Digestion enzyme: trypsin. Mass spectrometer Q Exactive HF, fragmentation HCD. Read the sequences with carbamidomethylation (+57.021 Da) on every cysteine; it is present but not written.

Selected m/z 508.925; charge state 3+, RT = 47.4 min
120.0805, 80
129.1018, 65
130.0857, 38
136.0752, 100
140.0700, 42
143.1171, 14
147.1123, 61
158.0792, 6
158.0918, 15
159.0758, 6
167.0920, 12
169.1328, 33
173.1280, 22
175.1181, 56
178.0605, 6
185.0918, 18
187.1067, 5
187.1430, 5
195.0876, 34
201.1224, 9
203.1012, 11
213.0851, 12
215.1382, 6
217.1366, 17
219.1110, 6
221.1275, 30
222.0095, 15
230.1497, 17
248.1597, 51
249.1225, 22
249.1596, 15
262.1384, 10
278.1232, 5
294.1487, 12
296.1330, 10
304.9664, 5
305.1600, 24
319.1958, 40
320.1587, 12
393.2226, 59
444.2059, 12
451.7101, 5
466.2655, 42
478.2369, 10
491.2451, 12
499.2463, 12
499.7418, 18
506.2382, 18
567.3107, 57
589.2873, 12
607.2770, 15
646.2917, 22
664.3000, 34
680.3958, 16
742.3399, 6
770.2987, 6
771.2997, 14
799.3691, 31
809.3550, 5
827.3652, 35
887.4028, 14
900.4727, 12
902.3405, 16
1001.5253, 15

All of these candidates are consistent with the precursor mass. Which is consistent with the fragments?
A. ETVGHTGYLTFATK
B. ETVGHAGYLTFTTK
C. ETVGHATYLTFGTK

A

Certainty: very strong, 99%
Peaks accounted for:
136.0752  Imm-Y
120.0805  Imm-F
129.1018  y1-H2O
147.1123  y1
567.3107  y5
248.1597  y2
466.2655  y4
319.1958  y3
130.0857  y1-NH3
827.3652  b8-H2O
195.0876  internal GH
664.3000  b7-H2O
221.1275  internal TF-CO
173.1280  internal TV-CO
249.1225  internal TF
506.2382  b5-H2O
230.1497  y2-H2O
680.3958  y6
1001.5253  y9
607.2770  b6-H2O
900.4727  y8
320.1587  internal TFA
167.0920  internal GH-CO
213.0851  b2-H2O
203.1012  a2
296.1330  internal GHT
201.1224  internal TV
159.0758  internal TG
215.1382  internal LT
219.1110  internal FA
187.1430  internal LT-CO
278.1232  internal GHT-H2O